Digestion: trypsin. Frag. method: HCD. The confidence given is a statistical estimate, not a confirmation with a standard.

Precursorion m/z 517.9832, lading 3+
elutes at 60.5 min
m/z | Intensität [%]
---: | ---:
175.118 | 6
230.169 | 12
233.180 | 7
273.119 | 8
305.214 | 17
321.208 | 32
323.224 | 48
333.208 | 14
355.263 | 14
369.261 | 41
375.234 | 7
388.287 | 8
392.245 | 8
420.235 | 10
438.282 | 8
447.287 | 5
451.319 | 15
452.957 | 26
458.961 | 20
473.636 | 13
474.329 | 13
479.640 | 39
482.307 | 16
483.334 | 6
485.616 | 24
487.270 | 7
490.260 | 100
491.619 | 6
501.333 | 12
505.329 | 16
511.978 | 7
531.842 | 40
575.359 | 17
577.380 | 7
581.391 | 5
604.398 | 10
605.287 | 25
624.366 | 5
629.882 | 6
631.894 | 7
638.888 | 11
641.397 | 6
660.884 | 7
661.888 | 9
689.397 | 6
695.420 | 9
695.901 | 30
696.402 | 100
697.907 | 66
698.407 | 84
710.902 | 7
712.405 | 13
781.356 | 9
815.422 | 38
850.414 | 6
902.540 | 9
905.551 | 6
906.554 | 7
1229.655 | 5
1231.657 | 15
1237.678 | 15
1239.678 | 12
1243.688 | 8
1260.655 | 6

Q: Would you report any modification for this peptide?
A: Modified: yes (a TMTpro tag on the N-terminus and a TMTpro tag on K1).

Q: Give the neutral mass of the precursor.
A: Applying (m/z − 1.00728) × 3 yields 1550.928 Da.

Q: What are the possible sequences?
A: (tmtpro)-K(tmtpro)PIDSLRD, 0.98

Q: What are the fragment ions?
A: 490.260 -> y4, 605.287 -> y5, 815.422 -> y7, 369.261 -> b1++, 474.329 -> b3++, 531.842 -> b4++, 575.359 -> b5++, 631.894 -> b6++, 273.119 -> y2-NH3, 511.978 -> precursor-H2O+++, 305.214 -> intact tag